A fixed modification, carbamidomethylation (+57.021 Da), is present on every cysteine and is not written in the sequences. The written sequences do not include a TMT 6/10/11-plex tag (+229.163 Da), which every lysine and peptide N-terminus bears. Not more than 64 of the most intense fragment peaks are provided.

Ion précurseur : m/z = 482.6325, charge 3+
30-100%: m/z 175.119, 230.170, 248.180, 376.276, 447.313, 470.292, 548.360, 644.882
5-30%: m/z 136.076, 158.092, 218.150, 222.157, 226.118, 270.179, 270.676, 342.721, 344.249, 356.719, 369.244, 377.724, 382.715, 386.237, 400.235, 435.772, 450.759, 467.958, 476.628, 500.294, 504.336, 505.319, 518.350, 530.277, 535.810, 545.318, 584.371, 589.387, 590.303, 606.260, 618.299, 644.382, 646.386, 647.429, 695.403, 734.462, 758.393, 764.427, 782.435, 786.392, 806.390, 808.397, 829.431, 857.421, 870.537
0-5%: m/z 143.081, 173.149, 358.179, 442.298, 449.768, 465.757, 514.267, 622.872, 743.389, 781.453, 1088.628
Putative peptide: RTPQSVTAK
Estimated probability: 99%
Monoisotopic mass: 1444.8768 Da | Explained intensity: 47% | Bonds covered: 6 of 8 | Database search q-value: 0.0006 | Protein: Protein LYRIC (MTDH, Q86UE4) | Residues: 142-150 | Organism: Homo sapiens | Neutral mass: 1444.876 Da | Termini: one end was not made by the enzyme
Peak annotations: cleaved tag 230.170, b4++ 356.719, y1 376.276, b5++ 400.235, y2 447.313, b6++ 449.768, b2-NH3 470.292, precursor-H2O+++ 476.628, b7++ 500.294, b8++ 535.810, y3 548.360, b3 584.371, y4 647.429, b4-NH3 695.403, y5 734.462, b5-H2O 781.453, b5-NH3 782.435

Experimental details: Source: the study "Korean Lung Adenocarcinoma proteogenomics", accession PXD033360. The sample originates from Homo sapiens. Protease used: trypsin. Tandem mass spectra were obtained on Q Exactive by means of HCD fragmentation.